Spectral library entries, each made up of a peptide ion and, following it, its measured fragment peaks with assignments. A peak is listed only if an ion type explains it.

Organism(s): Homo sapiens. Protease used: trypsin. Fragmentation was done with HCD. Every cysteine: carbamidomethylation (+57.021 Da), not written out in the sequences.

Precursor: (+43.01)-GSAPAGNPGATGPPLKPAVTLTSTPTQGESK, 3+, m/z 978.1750
226.119(82) = int PAG
241.093(593) = b3-H2O
259.104(359) = b3
340.161(652) = int PAGN
356.158(45) = b4
746.367(281) = y7
847.413(76) = y8
892.144(467) = y28+++
892.475(987) = y28+++ isotope
934.453(198) = y9
976.531(70) = y19++
1005.047(76) = y20++
1035.488(205) = y10
1055.571(209) = y21++
1148.591(59) = y11
1159.617(147) = y24-NH3++
1168.129(915) = y24++
1225.159(70) = y25++
1225.652(147) = y25++ isotope
1249.631(169) = y12
1253.663(232) = y26++
1289.187(81) = y27++
1289.680(141) = y27++ isotope
1329.189(78) = y28-NH3++
1337.712(1000) = y28++
1516.778(250) = y15
Estimated probability: 0.99